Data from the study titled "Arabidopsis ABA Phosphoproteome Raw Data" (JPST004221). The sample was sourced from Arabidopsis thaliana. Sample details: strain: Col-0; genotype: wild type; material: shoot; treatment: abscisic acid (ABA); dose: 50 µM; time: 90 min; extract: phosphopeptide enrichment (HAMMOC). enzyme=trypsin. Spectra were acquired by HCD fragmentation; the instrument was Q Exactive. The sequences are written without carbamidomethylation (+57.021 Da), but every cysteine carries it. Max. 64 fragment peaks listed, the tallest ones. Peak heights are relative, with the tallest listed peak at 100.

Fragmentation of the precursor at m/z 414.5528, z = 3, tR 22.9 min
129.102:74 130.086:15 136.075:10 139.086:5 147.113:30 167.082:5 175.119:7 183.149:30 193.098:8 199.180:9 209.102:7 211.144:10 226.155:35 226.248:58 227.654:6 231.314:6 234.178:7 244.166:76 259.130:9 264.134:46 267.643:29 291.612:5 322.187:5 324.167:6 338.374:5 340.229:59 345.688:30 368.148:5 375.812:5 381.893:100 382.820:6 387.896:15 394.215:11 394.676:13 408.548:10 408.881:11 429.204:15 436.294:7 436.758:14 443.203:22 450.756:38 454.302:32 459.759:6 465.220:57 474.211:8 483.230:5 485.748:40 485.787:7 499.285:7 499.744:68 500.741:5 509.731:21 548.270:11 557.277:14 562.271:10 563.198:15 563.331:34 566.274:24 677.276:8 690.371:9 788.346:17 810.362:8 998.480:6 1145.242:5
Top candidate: (-17.03)-QRQS(+79.97)PKPIPK, 0.98
Modifications: cyclisation to pyroglutamate on the N-terminus and phosphorylation on S4 | Elemental formula: C52H89N16O17P | Monoisotopic mass: 1240.6329 Da | Precursor mass error: +2.9 ppm | Cleavages seen: 5 of 9 | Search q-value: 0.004 | Taxon: Arabidopsis thaliana | Observed mass: 1240.637 Da | Stretches of unproven order: Q1-S4, P5-K6
Fragment ions:
129.102 74 y1-H2O
130.086 15 y1-NH3
136.075 10 unknown
139.086 5 unknown
147.113 30 y1
167.082 5 unknown
175.119 7 unknown
183.149 30 internal PI-CO
193.098 8 unknown
199.180 9 unknown
209.102 7 unknown
211.144 10 internal PI
226.155 35 y2-H2O
226.248 58 unknown
227.654 6 y4 2+
231.314 6 unknown
234.178 7 unknown
244.166 76 y2
259.130 9 unknown
264.134 46 unknown
267.643 29 unknown
291.612 5 unknown
322.187 5 unknown
324.167 6 unknown
338.374 5 unknown
340.229 59 y6 2+
345.688 30 b6-H3PO4 2+
368.148 5 unknown
375.812 5 unknown
381.893 100 parent-H3PO4 3+
382.820 6 unknown
387.896 15 unknown
394.215 11 b7-H3PO4 2+
394.676 13 b6 2+
408.548 10 parent-H2O 3+
408.881 11 parent-H2O 3+ iso1
429.204 15 unknown
436.294 7 y4-H2O
436.758 14 unknown
443.203 22 b7 2+
450.756 38 b8-H3PO4 2+
454.302 32 y4
459.759 6 unknown
465.220 57 b4-H3PO4
474.211 8 unknown
483.230 5 unknown
485.748 40 unknown
485.787 7 unknown
499.285 7 b9-H3PO4 2+
499.744 68 b8 2+
500.741 5 unknown
509.731 21 unknown
548.270 11 b9 2+
557.277 14 unknown
562.271 10 b5-H3PO4
563.198 15 b4
563.331 34 unknown
566.274 24 unknown
677.276 8 unknown
690.371 9 b6-H3PO4
788.346 17 b6
810.362 8 unknown
998.480 6 b8
1145.242 5 unknown